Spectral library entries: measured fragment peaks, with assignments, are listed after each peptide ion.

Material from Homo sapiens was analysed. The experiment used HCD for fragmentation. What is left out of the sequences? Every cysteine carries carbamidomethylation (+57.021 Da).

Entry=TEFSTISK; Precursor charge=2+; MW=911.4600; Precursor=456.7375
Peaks
112.0762 = 44
120.0812 = 152 <imm F>
129.1027 = 161 <y1-H2O>
130.0866 = 63 <y1-NH3>
140.0709 = 372
141.0655 = 42
147.1133 = 105 <y1>
158.0815 = 27
159.0765 = 52
167.0818 = 26
168.0659 = 309
170.0451 = 86
171.0765 = 28
174.0552 = 26
175.1194 = 53
185.0924 = 209
186.0766 = 30
187.0715 = 31
187.1443 = 42
197.1291 = 32
199.1812 = 27
203.1031 = 999 <a2>
207.1133 = 33 <int FS-CO>
213.0871 = 45 <b2-H2O>
216.1346 = 93 <y2-H2O>
217.0976 = 48 <int FS-H2O>
226.0825 = 35
226.1550 = 46
231.0973 = 423 <b2>
234.1453 = 358 <y2>
235.1078 = 76 <int FS>
244.1658 = 167
284.1609 = 58 <int STI-H2O>
300.1346 = 104
302.1726 = 44 <int STI>
318.1454 = 318 <int FST-H2O>
331.1982 = 27
336.1559 = 74 <int FST>
347.2299 = 123 <y3>
360.1559 = 33 <b3-H2O>
385.2238 = 29
387.1664 = 34
403.2341 = 43
405.1761 = 27
411.1668 = 30
417.2068 = 27
421.2473 = 55
429.1797 = 36
430.2712 = 31 <y4-H2O>
431.2298 = 74
448.2781 = 108 <y4>
448.7472 = 26
500.2521 = 28
518.2637 = 26
535.3102 = 271 <y5>
536.3229 = 44
545.2945 = 55
558.3257 = 72
646.3562 = 29
658.3788 = 75
664.3689 = 99 <y6-H2O>
682.3783 = 889 <y6>
793.4093 = 37 <y7-H2O>
811.4225 = 65 <y7>
P(correct): 0.99